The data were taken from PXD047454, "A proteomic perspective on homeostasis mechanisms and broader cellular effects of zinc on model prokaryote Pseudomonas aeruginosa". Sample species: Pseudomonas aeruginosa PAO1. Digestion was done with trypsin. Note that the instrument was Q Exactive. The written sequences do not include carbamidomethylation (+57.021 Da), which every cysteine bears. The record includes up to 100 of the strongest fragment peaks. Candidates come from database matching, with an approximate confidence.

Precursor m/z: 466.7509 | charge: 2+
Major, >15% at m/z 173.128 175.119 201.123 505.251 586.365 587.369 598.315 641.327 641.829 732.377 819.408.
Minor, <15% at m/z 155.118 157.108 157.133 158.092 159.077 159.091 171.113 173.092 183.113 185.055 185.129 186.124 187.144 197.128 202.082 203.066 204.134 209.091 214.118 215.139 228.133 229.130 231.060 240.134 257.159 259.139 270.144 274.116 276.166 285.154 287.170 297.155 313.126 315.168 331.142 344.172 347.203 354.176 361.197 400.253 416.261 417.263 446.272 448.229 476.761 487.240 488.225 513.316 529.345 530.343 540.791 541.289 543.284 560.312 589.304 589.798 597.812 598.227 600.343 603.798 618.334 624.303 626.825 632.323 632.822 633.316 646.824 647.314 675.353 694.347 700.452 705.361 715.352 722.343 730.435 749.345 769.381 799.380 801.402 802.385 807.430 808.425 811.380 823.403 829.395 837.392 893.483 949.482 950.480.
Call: LSGGIGSWR
Estimated confidence: almost certain, 99%
PTMs: none | Calculated mass: 931.4876 Da | Precursor mass error: -0.3 ppm | Explained intensity: 56% | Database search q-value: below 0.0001 | Protein match: Rhodanese domain-containing protein (PA5130, Q9HU54) | Location: 123-131 | Taxon: Pseudomonas aeruginosa
Annotated peaks: 732.377 y7, 819.408 y8, 505.251 y4, 173.128 a2, 175.119 y1, 201.123 b2, 675.353 y6, 287.170 a4, 618.334 y5, 158.092 y1-NH3, 801.402 y8-H2O, 202.082 SGG internal, 315.168 b4, 171.113 GI internal, 344.172 y2-NH3, 183.113 b2-H2O, 802.385 y8-NH3, 448.229 y3, 159.091 W immonium, 240.134 b3-H2O, 361.197 y2, 488.225 y4-NH3, 715.352 y7-NH3, 228.133 GGI internal, 487.240 y4-H2O, 297.155 b4-H2O, 274.116 SW internal, 285.154 GGIG internal, 331.142 GSW internal, 157.108 y1-H2O